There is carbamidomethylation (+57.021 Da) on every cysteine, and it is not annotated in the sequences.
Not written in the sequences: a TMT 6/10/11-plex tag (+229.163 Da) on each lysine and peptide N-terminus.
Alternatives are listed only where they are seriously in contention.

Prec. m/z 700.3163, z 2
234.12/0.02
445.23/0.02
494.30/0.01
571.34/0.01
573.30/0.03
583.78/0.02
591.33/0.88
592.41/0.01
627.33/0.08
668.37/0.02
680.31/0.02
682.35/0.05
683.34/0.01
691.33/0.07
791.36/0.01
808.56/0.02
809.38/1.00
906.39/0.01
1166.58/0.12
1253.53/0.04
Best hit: M[+15.9949]DSTEPPYSQ (confident, 99%)
PTMs: oxidation on M1
Monoisotopic mass: 1398.6176 Da
Precursor mass error: +0.3 ppm
Share of listed intensity explained: 94%
Bonds covered: 5 of 9
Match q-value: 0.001
Precursor neutral mass: 1398.618 Da
Residues the ladder does not order: M1-T4, P7-Y8
Annotation: y2 (234.12), y4 (494.30), y5-18 (573.30), y5 (591.33), y5 M+1 (592.41), b9^2 (627.33), b4 (680.31), parent-18^2 (691.33), b5-18 (791.36), b5 (809.38), b6 (906.39), b8 (1166.58), b9 (1253.53)

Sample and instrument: The sample is from Homo sapiens. Experimental condition: run type: fraction series; strain: Jurkat; material: cells; health: T-cell acute lymphoblastic leukemia cell line; time: 4 hours; tmt channels: vehicle (DMSO) x3, ALV1 1 µM, ALV2 1 µM; fraction: 4. Enzyme used for proteolysis: trypsin. How were the spectra acquired? On Orbitrap Fusion Lumos, using CID. Fragment m/z values are accurate only to about 0.5.